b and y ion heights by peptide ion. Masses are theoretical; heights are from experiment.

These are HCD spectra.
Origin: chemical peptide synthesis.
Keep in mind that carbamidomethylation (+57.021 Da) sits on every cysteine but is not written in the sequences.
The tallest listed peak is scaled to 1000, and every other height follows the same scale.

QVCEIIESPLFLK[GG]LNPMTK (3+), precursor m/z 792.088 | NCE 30
147.113/230 = y1
228.134/360 = b2
248.160/310 = y2
379.201/60 = y3
388.165/100 = b3
473.263/140 = y7++
476.254/930 = y4
517.208/140 = b4
529.805/330 = y8++
590.297/610 = y5
603.339/310 = y9++
630.292/210 = b5
659.881/50 = y10++
703.381/940 = y6
708.408/1000 = y11++
743.376/190 = b6
751.924/410 = y12++
816.445/280 = y13++
872.987/450 = y14++
929.529/330 = y15++
945.519/850 = y7
959.450/190 = b8
994.050/120 = y16++
1058.603/690 = y8
1074.066/180 = y17++
1169.587/100 = b10
1205.671/490 = y9
1415.808/370 = y11
1502.840/180 = y12

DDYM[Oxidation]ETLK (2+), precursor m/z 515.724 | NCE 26
147.113/320 = y1
231.061/560 = b2
260.197/170 = y2
361.245/180 = y3
394.124/140 = b3
400.697/810 = y6++
458.210/130 = y7++
490.287/410 = y4
541.160/70 = b4
637.323/760 = y5
670.202/30 = b5
771.250/40 = b6
800.386/1000 = y6
884.334/10 = b7
915.413/50 = y7

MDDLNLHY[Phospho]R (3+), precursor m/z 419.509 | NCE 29
175.119/490 = y1
247.075/50 = b2
278.107/220 = y3++
334.649/180 = y4++
391.671/300 = y5++
418.149/500 = y2
448.213/380 = y6++
505.726/420 = y7++
555.208/1000 = y3
563.240/730 = y8++
668.292/480 = y4
782.335/560 = y5
895.419/50 = y6

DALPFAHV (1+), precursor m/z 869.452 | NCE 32
187.071/80 = b2
255.145/890 = y2
300.155/150 = b3
326.182/360 = y3
397.208/90 = b4
473.251/60 = y4
544.277/30 = b5
570.303/1000 = y5
615.314/150 = b6
683.388/100 = y6
752.373/190 = b7
754.425/60 = y7

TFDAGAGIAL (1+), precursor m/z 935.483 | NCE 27
203.139/82 = y2
249.123/55 = b2
364.150/301 = b3
435.187/151 = b4
444.282/96 = y5
492.209/219 = b5
501.303/137 = y6
563.246/301 = b6
572.340/68 = y7
620.267/1000 = b7
733.352/794 = b8
804.389/274 = b9

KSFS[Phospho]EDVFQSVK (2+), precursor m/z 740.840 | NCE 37
147.113/1000 = y1
216.134/125 = b2
246.181/268 = y2
333.213/286 = y3
461.272/125 = y4
608.340/339 = y5
707.409/286 = y6
822.436/107 = y7
873.339/179 = b7
951.478/89 = y8

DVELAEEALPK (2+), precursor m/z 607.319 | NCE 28
147.113/160 = y1
215.103/770 = b2
244.166/730 = y2
344.145/740 = b3
357.250/170 = y3
379.208/50 = y7++
428.287/100 = y4
435.750/20 = y8++
457.229/190 = b4
500.271/50 = y9++
528.266/80 = b5
557.329/200 = y5
657.309/50 = b6
686.372/440 = y6
757.409/1000 = y7
786.352/30 = b7
857.389/90 = b8
870.493/580 = y8
970.473/80 = b9
999.536/610 = y9

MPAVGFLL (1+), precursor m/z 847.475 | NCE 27
229.101/110 = b2
245.186/80 = y2
300.138/420 = b3
392.254/30 = y3
399.206/640 = b4
449.276/20 = y4
456.228/310 = b5
548.344/260 = y5
603.296/1000 = b6
619.381/50 = y6
716.380/940 = b7